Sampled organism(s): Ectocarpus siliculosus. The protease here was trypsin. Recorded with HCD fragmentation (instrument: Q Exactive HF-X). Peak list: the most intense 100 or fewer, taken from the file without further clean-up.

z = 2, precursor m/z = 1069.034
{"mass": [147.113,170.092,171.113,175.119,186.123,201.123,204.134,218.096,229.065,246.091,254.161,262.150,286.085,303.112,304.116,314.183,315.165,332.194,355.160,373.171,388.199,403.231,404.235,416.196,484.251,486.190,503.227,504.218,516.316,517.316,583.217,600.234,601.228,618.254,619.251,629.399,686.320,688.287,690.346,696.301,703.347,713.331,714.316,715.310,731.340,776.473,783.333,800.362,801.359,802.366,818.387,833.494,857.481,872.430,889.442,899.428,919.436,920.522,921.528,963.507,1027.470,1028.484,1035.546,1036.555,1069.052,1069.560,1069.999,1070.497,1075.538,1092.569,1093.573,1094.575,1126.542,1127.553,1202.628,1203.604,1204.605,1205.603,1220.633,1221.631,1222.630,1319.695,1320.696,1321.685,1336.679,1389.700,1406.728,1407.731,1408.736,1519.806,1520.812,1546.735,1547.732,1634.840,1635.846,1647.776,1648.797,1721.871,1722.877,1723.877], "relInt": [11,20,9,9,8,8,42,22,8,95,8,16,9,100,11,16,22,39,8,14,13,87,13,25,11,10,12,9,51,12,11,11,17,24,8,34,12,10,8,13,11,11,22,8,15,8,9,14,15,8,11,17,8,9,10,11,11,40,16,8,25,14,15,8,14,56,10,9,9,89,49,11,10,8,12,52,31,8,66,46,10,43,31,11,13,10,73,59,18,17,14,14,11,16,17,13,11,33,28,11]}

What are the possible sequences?
NMGLSDLSVQGDSGFLLAQGK [secure, 99%]

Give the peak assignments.
147.113  y1
204.134  y2
332.194  y3
403.231  y4
516.316  y5
629.399  y6
776.473  y7
833.494  y8
920.522  y9
1035.546  y10
1092.569  y11
1220.633  y12
1319.695  y13
1406.728  y14
1519.806  y15
1634.840  y16
1721.871  y17
246.091  b2
303.112  b3
416.196  b4
503.227  b5
618.254  b6
731.340  b7
186.123  y2-H2O
314.183  y3-H2O
315.165  y3-NH3
1075.538  y11-NH3
1202.628  y12-H2O
1203.604  y12-NH3
1389.700  y14-NH3
229.065  b2-NH3
286.085  b3-NH3
601.228  b6-NH3
713.331  b7-H2O
714.316  b7-NH3
800.362  b8-H2O
899.428  b9-H2O
218.096  a2
388.199  a4
703.347  a7
171.113  internal GL
201.123  internal LS
373.171  internal GLSD
304.116  b3 M+1
404.235  y4 M+1
517.316  y5 M+1
921.528  y9 M+1
1036.555  y10 M+1
1093.573  y11 M+1
1094.575  y11 M+2
1204.605  y12-NH3 M+1
1205.603  y12-NH3 M+2
1221.631  y12 M+1
1222.630  y12 M+2
1320.696  y13 M+1
1407.731  y14 M+1
1408.736  y14 M+2
1520.812  y15 M+1
1635.846  y16 M+1
1722.877  y17 M+1
1723.877  y17 M+2

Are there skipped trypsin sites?
Zero.